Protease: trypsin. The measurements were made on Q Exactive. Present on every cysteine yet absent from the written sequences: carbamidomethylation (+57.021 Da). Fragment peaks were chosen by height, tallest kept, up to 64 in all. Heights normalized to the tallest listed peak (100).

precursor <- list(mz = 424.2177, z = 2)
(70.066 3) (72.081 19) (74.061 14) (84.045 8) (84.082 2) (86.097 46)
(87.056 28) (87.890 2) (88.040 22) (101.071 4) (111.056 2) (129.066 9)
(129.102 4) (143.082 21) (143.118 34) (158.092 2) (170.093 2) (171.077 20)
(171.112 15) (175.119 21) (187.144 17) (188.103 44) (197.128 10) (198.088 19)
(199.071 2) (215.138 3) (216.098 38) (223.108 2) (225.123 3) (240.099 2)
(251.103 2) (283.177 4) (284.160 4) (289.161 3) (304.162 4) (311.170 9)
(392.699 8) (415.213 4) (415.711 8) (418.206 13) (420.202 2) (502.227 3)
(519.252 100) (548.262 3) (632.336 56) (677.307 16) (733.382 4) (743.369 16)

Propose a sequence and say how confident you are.
NTITNER (confidence 0.99)

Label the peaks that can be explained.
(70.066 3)[?] (72.081 19)[?] (74.061 14)[Imm-T] (84.045 8)[Imm-E-18] (84.082 2)[?] (86.097 46)[Imm-L/I]
(87.056 28)[a1] (87.890 2)[?] (88.040 22)[?] (101.071 4)[?] (111.056 2)[?] (129.066 9)[?]
(129.102 4)[?] (143.082 21)[?] (143.118 34)[?] (158.092 2)[y1-17] (170.093 2)[?] (171.077 20)[?]
(171.112 15)[?] (175.119 21)[y1] (187.144 17)[internal TI-28] (188.103 44)[a2] (197.128 10)[internal TI-18] (198.088 19)[b2-18]
(199.071 2)[b2-17] (215.138 3)[internal TI] (216.098 38)[b2] (223.108 2)[?] (225.123 3)[?] (240.099 2)[?]
(251.103 2)[?] (283.177 4)[?] (284.160 4)[?] (289.161 3)[?] (304.162 4)[y2] (311.170 9)[b3-18]
(392.699 8)[?] (415.213 4)[parent-18(2+)] (415.711 8)[?] (418.206 13)[y3] (420.202 2)[?] (502.227 3)[y4-17]
(519.252 100)[y4] (548.262 3)[?] (632.336 56)[y5] (677.307 16)[?] (733.382 4)[y6] (743.369 16)[?]

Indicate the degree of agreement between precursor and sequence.
The theoretical value, m/z 424.2170, yields a relative error of +1.5 ppm.

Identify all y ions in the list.
y1, y2, y3, y4, y5 and y6.

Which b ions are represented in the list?
b2.

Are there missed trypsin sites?
Missed cleavages: none.